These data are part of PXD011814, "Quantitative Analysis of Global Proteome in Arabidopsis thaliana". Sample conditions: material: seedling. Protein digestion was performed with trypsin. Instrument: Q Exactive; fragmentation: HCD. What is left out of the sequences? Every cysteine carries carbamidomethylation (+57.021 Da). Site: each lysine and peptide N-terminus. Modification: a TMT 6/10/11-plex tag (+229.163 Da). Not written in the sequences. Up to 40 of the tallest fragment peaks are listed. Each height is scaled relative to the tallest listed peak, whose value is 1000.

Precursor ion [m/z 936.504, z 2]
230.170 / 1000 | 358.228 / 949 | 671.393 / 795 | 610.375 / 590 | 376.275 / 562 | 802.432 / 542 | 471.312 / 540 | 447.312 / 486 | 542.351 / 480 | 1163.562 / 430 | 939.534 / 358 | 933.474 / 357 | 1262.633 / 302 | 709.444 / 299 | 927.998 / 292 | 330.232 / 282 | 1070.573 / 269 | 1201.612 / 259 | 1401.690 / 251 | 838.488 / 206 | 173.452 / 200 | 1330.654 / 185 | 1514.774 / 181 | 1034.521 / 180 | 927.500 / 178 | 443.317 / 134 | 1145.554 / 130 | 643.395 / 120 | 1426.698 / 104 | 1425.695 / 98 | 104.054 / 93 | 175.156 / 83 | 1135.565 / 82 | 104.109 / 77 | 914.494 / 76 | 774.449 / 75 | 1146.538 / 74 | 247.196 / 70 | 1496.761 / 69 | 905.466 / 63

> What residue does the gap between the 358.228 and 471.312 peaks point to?
The gap amounts to 113.084; the matching residue is leucine or isoleucine (L/I) at residue mass 113.084.

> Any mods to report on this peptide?
No, none.

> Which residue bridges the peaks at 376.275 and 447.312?
The gap amounts to 71.037; the matching residue is alanine (A) at residue mass 71.037.

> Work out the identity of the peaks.
  376.275 y1 +K
  447.312 y2 +A
  610.375 y3 +Y
  709.444 y4 +V
  838.488 y5 +E
  939.534 y6 +T
  1070.573 y7 +M
  1201.612 y8 +M
  1330.654 y9 +E
  1401.690 y10 +A
  1514.774 y11 +L
  358.228 b1 +Q
  471.312 b2 +L
  542.351 b3 +A
  671.393 b4 +E
  802.432 b5 +M
  933.474 b6 +M
  1034.521 b7 +T
  1163.562 b8 +E
  1262.633 b9 +V
  1425.695 b10 +Y
  1145.554 b8-H2O
  1146.538 b8-NH3
  330.232 a1
  443.317 a2
  643.395 a4
  1135.565 a8
  927.500 precursor-H2O++
  927.998 precursor-NH3++
  104.054 M immonium
  230.170 whole tag
  1426.698 b10 13C

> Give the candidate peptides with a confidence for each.
QLAEMMTEVYAK
Probability: 99%

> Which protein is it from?
UDP-D-apiose/UDP-D-xylose synthase 1 (AXS1, Q9ZUY6), residues 300 to 311 (shared; other genes: 3).